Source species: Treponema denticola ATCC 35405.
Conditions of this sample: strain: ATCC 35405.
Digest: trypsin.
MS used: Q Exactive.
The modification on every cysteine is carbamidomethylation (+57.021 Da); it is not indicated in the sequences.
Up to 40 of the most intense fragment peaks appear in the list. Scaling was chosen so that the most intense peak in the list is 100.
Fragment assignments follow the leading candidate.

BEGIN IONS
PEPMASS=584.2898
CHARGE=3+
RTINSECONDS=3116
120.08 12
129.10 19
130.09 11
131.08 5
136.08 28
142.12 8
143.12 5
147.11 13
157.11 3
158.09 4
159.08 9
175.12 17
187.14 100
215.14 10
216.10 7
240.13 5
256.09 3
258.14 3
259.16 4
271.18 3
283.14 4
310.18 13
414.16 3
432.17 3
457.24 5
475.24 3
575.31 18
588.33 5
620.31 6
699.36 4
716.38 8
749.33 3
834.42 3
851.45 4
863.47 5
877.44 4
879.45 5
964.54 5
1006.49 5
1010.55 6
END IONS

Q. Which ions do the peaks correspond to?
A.
  187.14 a2
  136.08 Y immonium
  129.10 y1-H2O
  310.18 y2
  147.11 y1
  120.08 F immonium
  130.09 y1-NH3
  215.14 b2
  159.08 int. TG
  216.10 int. TGG
  620.31 y4
  457.24 y3
  131.08 int. TG-CO
  1006.49 y7
  240.13 int. EK-H2O
  877.44 y6
  258.14 int. EK

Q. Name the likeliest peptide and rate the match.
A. TITGGTDVEKEYFYK
Conf.: 99%

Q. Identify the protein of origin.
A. Oligopeptide/dipeptide ABC transporter, periplasmic peptide-binding protein, putative (TDE_0985, Q73P15), residues 299 to 313.